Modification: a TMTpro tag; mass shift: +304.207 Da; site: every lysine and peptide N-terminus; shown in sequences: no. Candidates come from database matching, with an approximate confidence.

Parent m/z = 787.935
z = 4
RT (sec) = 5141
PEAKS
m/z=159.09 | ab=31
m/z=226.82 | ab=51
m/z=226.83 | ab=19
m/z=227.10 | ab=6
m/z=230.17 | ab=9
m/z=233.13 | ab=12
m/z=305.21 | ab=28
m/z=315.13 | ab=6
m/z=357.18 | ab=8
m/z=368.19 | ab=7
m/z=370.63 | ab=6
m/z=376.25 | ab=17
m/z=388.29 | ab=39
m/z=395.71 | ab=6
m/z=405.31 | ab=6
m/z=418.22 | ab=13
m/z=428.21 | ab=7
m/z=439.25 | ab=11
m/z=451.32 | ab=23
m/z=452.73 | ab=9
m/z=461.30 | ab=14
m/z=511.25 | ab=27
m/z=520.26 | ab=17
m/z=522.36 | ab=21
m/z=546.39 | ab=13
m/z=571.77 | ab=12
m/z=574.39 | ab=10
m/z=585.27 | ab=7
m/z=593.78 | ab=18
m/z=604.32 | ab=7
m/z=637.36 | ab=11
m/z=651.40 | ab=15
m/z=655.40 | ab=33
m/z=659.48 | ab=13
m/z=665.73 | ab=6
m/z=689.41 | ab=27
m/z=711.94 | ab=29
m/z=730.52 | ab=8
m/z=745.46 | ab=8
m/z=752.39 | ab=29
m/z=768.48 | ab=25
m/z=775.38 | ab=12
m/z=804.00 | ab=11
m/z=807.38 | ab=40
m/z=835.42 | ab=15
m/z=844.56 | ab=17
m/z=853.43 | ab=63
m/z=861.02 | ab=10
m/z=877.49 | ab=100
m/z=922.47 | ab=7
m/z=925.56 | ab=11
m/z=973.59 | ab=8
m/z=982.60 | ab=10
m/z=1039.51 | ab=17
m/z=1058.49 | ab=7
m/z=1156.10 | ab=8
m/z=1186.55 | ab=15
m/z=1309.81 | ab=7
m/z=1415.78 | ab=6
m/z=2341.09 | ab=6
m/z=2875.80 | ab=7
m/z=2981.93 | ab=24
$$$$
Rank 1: AFNDTWM(ox)IENALLKPEEAK, very strong, 99%
Formula: C124[13C]21H229N27[15N]6O41S
Calculated monoisotopic mass: 3147.7096 Da
Species: Bdellovibrio bacteriovorus
Stretches of unproven order: F2-N3, I8-E9, P15-E16
Fragment annotation:
Imm-W	159.09
int PE	227.10
whole tag	305.21
int ENA	315.13
int IEN	357.18
b1+	376.25
int IENA	428.21
y5++	439.25
y1+	451.32
y2+	522.36
int LK	546.39
b3+	637.36
y3+	651.40
y6++	655.40
int LLK	659.48
y7++	711.94
int ALLK	730.52
b4+	752.39
y8++	768.48
y9++	804.00
b5-H2O+	835.42
b5+	853.43
y10++	861.02
y5+	877.49
b6+	1039.51
b7+	1186.55

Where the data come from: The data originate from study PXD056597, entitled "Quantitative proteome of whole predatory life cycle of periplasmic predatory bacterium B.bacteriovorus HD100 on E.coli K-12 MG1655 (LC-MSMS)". This one is from Bdellovibrio bacteriovorus HD100. Recorded for this sample: strain: HD100 and K-12 MG1655; material: cell pellet; genotype: wild type; medium: Ca/HEPES buffer. The enzyme used for digestion was trypsin. Acquisition was done on Orbitrap Fusion Lumos.